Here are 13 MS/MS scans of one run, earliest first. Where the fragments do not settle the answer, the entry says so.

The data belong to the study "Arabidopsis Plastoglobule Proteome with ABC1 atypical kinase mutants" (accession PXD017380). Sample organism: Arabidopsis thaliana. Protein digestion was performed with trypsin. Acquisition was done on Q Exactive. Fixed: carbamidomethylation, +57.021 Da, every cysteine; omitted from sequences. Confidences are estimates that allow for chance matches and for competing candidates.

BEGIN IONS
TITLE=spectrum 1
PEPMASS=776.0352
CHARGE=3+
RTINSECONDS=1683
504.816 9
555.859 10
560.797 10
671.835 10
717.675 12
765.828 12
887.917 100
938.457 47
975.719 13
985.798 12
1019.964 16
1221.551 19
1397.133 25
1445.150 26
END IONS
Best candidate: SSLYTPPDHSHESTPDSELVK
How sure: about even, 60%
Competing matches: none
Annotation:
887.92,y16^2
938.46,y17^2
1019.96,y18^2

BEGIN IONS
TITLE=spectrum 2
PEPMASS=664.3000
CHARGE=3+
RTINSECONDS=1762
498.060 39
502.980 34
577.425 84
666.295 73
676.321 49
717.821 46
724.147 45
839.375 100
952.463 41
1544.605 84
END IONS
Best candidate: KFM[+15.9949]QDPM[+15.9949]EIYVDDEAK
How sure: highly likely, 90%
Competing matches: none
Formula: C86H131N19O31S2
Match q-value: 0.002
Annotation:
666.30,b5
676.32,y6
839.38,y7
952.46,y8

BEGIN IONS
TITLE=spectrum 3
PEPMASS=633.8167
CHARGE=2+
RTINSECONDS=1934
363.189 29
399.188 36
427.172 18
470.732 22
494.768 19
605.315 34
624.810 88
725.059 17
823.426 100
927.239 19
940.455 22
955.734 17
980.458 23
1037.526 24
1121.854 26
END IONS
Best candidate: QTDVAFLESEK
How sure: highly likely, 90%
Competing matches: none
Formula: C55H87N13O21
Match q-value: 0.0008
Annotation:
363.19,y3
605.32,y5
624.81,parent-H2O^2
823.43,y7
1037.53,y9

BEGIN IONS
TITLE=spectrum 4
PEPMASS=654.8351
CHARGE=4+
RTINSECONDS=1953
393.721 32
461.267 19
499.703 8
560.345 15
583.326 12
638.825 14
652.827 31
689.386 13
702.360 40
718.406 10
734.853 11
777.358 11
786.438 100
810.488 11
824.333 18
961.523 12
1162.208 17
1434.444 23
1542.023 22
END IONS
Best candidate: HGHVDYDKVPGVVYTYPEVASVGK
How sure: highly likely, 90%
Competing matches: none
Formula: C120H178N30O36
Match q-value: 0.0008
Annotation:
393.72,y8^2
461.27,y5
560.35,y6
652.83,b12^2
689.39,y7
702.36,b13^2
786.44,y8
824.33,b7

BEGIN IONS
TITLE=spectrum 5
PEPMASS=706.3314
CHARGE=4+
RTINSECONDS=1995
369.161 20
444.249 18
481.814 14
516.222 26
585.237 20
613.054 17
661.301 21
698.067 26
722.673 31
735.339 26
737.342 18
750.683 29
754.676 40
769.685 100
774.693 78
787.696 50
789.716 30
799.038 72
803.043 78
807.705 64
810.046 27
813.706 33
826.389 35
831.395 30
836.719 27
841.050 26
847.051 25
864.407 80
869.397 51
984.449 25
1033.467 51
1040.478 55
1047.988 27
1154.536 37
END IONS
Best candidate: no reliable match

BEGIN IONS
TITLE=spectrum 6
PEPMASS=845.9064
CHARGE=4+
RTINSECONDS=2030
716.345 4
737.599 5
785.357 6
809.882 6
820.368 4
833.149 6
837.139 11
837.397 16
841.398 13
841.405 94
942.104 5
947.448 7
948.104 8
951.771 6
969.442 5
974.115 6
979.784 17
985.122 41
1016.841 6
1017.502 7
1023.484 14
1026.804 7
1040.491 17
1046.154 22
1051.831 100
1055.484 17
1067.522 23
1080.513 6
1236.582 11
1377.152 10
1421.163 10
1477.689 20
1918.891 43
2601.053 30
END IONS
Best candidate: no peptide assigned

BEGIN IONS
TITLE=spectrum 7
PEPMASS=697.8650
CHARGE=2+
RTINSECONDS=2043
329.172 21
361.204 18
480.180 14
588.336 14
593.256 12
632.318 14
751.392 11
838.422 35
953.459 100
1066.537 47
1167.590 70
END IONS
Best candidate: LNTLDSYNIVDK
How sure: almost certain, 99%
Competing matches: none
Formula: C61H99N15O22
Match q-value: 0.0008
Annotation:
361.20,y3
588.34,y5
632.32,y11-H2O^2
751.39,y6
838.42,y7
953.46,y8
1066.54,y9
1167.59,y10

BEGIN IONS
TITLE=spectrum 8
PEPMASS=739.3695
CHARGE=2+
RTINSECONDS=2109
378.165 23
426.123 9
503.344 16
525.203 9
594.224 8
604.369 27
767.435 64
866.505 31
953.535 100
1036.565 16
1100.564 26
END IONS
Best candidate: VDYM[+15.9949]SVYTSGLVK
How sure: highly likely, 90%
Competing matches: none
Formula: C66H104N14O22S
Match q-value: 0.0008
Annotation:
378.17,b3
525.20,b4
594.22,b5-H2O
604.37,y6
767.44,y7
866.51,y8
953.54,y9
1100.56,y10

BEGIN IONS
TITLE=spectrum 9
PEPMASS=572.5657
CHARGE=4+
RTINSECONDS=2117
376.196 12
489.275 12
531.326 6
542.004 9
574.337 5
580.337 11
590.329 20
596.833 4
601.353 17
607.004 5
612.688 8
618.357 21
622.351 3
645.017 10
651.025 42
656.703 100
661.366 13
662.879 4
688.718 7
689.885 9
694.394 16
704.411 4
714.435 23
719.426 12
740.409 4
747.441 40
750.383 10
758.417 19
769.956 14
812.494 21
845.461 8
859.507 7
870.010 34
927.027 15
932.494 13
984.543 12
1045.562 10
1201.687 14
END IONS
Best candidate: none found

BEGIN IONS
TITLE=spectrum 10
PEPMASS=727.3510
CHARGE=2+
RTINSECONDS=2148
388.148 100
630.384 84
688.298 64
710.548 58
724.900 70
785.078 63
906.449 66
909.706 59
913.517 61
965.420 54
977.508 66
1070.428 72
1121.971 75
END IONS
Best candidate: EFEAAM[+15.9949]EGIEALK
How sure: highly likely, 90%
Competing matches: none
Formula: C63H100N14O23S
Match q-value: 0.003
Annotation:
388.15,b3-H2O
630.38,y6
906.45,y8
977.51,y9

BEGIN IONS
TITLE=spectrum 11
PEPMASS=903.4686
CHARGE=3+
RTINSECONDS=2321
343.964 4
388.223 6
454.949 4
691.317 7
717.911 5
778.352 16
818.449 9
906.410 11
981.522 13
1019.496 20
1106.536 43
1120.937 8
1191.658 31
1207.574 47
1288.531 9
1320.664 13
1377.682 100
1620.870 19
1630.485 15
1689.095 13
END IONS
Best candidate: none found

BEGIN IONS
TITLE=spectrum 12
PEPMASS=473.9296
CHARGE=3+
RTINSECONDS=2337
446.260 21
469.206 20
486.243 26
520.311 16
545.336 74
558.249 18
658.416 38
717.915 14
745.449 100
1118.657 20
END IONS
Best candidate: SSAASTAVSIVDAIK
How sure: highly likely, 90%
Competing matches: none
Formula: C60H106N16O23
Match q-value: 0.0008
Annotation:
446.26,y4
545.34,y5
558.25,b7-H2O
658.42,y6
745.45,y7

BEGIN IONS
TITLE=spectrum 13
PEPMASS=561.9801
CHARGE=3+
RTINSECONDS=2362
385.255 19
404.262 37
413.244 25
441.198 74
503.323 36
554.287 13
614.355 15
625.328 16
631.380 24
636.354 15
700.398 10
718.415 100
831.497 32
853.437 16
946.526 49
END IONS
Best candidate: VAEIPDIDLSQVGVTK
How sure: highly likely, 90%
Competing matches: none
Formula: C74H126N18O26
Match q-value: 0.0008
Annotation:
413.24,b4
441.20,internal-PDID
503.32,y5
554.29,internal-PDIDL
614.36,y6-NH3
625.33,b6
631.38,y6
636.35,y12^2
700.40,y7-H2O
718.42,y7
831.50,y8
853.44,b8
946.53,y9